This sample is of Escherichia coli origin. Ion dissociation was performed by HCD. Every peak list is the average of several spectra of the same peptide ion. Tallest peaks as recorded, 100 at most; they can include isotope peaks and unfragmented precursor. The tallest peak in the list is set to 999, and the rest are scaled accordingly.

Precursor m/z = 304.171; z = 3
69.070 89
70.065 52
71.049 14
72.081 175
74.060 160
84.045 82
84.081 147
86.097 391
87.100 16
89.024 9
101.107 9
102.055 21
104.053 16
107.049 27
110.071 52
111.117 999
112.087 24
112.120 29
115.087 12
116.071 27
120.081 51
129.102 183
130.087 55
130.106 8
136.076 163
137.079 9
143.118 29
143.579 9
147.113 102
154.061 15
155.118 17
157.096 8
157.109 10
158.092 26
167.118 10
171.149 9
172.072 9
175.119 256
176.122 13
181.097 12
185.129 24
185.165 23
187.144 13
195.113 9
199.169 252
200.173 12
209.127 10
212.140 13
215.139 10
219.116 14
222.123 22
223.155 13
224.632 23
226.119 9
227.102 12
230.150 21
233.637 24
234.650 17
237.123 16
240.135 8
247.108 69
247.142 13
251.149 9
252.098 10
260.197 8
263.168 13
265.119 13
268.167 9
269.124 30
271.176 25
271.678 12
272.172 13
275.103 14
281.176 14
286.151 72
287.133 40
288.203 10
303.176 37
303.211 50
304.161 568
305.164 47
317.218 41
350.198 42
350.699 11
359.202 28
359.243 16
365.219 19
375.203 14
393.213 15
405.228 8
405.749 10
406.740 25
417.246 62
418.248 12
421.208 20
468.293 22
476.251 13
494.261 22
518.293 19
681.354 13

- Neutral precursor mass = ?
  (m/z − 1.00728) × 3 = 909.491 Da.

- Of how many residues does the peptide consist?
  It has 7 residues.

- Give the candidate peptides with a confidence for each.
  TKYTLER, firm

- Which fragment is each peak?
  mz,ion
74.060,a1
84.045,imm. E-H2O
84.081,imm. K-NH3
86.097,imm. L/I
87.100,imm. L/I isotope
101.107,imm. K
102.055,imm. E
112.087,imm. R-NH3
136.076,imm. Y
137.079,imm. Y isotope
143.579,y2-H2O^2
157.109,y1-H2O
158.092,y1-NH3
175.119,y1
176.122,y1 isotope
209.127,y3^2
212.140,b2-H2O
230.150,b2
286.151,y2-H2O
287.133,y2-NH3
365.219,a3
375.203,b3-H2O
393.213,b3
405.228,y6^2
417.246,y3
418.248,y3 isotope
476.251,b4-H2O
494.261,b4
518.293,y4
681.354,y5

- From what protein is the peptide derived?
  Sulfite reductase [NADPH] hemoprotein beta-component (cysI, P17846), residues 307 to 313.

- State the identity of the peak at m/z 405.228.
  Peak at m/z 405.228, assigned y6^2: the last 6 residues (KYTLER), charge 2+.